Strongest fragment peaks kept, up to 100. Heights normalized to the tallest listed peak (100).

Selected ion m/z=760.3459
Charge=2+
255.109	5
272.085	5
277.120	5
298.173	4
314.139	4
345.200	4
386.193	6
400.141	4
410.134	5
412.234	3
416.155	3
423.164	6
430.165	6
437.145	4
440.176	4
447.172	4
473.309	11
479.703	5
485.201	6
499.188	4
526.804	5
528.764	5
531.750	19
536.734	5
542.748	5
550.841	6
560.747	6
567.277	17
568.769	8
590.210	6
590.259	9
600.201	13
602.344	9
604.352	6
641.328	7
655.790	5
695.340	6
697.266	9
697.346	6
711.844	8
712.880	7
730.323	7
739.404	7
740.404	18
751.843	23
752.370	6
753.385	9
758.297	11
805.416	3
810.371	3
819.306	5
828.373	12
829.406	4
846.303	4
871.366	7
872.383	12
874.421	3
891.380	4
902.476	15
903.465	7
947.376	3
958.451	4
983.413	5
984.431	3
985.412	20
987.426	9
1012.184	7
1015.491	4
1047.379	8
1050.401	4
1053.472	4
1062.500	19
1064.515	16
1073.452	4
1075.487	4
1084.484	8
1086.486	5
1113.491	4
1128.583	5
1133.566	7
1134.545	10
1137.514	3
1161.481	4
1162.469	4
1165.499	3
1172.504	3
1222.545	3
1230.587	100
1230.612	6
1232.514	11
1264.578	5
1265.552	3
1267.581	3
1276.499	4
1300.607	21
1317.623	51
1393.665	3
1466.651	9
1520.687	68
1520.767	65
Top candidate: DSSPAC(cam)YHELNVK (0.99)
PTMs: carbamidomethylation on C6; Elemental formula: C64H98N18O23S; Calculated monoisotopic mass: 1518.6773 Da; Precursor mass error: -0.0 ppm; Matched intensity: 34%; Cleavages seen: 8 of 12; Residues the ladder does not order: D1-S2, L10-K13
Ion assignments:
1230.587,y10
1317.623,y11
751.843,precursor-NH3 2+
1300.607,y11-NH3
531.750,y8 2+
1062.500,y8
567.277,y9 2+
902.476,y7
600.201,b6-H2O
473.309,y4
602.344,y5
1047.379,b9
739.404,y6
272.085,b3-H2O
440.176,b5-H2O
416.155,SPAC(cam) internal

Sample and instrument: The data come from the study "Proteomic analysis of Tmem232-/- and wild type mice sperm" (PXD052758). Organism(s): Mus musculus. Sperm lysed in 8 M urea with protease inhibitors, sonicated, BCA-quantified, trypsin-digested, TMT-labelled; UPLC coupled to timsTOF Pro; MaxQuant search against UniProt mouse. The sample: material: sperm from caudal epididymis; time: 8 weeks old; multiplexed genotypes: Tmem232 knockout and wild type. The protease used was trypsin. MS instrument: timsTOF Pro. Peaks come from MaxQuant's processed lists, in which most multiply charged fragments are given as 1+.